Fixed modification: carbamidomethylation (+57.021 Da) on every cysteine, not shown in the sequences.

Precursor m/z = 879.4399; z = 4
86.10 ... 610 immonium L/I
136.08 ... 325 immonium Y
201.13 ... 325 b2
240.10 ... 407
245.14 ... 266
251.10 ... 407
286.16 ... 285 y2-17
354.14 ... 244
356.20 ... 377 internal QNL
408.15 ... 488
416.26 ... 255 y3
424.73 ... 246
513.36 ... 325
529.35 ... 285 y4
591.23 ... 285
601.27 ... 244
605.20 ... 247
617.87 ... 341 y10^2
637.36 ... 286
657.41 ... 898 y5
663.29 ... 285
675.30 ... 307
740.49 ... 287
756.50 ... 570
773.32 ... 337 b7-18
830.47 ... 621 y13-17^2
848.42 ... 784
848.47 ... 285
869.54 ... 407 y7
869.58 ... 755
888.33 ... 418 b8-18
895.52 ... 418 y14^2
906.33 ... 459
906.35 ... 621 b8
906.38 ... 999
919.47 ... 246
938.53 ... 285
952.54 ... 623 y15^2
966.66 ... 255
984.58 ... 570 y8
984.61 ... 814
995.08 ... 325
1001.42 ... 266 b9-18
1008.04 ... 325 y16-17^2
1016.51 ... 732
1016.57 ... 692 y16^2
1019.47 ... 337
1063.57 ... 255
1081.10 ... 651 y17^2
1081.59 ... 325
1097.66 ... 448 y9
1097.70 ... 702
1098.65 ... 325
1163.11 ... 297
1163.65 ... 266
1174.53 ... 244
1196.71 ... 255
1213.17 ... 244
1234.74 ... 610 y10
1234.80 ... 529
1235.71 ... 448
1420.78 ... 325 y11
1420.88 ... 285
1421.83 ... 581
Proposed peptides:
* LSTCEAEDIATYEQNLQQWHLDLVQLIQR 0.90
Elemental formula: C153H240N42O51S
Calculated monoisotopic mass: 3513.7198 Da
Precursor mass error: +3.0 ppm
Matched intensity: 41%
Backbone bonds with an ion: 14 of 28
Organism: Homo sapiens
Observed mass: 3513.730 Da
Stretches of unproven order: L1-S2, T3-D8, I9-Y12, L16-Q18, L23-V24, I27-R29

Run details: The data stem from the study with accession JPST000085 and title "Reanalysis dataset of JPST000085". Source organism: Homo sapiens. Sample details: strain: 585A1 induced pluripotent stem cell line; material: cells. Proteolysis: trypsin. What were the spectra measured on? TripleTOF 5600.